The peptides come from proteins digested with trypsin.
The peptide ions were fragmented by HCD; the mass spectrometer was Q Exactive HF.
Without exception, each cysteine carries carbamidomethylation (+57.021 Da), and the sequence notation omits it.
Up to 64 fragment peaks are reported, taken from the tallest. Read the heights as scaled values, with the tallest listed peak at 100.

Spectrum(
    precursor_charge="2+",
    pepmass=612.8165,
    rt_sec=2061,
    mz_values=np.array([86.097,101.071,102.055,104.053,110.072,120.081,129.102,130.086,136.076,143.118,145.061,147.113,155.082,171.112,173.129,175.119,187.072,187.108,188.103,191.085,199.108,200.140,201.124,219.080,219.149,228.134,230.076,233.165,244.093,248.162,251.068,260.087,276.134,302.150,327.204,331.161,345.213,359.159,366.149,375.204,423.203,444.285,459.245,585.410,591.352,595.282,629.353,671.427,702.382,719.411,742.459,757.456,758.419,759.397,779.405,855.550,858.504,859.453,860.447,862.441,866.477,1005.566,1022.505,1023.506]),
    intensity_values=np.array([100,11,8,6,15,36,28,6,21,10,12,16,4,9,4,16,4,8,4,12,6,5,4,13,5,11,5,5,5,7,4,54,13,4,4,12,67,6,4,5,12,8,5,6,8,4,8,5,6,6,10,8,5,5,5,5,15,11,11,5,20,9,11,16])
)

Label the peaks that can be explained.
147.113 y1, 248.162 y2, 345.213 y3, 444.285 y4, 591.352 y5, 719.411 y6, 866.477 y7, 145.061 b2, 260.087 b3, 359.159 b4, 129.102 y1-H2O, 130.086 y1-NH3, 327.204 y3-H2O, 702.382 y6-NH3, 331.161 a4, 375.204 internal-VFQ, 423.203 internal-FQF, 101.071 imm(Q), 120.081 imm(F)

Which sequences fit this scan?
SGDVFQFVPTK 99%

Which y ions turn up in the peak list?
y1, y2, y3, y4, y5, y6 and y7.

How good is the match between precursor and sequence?
Error in ppm: -0.2 (calculated m/z 612.8166).

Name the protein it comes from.
Sushi, von Willebrand factor type A, EGF and pentraxin domain-containing protein 1 (pdam_00009547, A0A3M6UR65, Pocillopora damicornis), residues 519 to 529 (other genes whose proteins hold it: 1).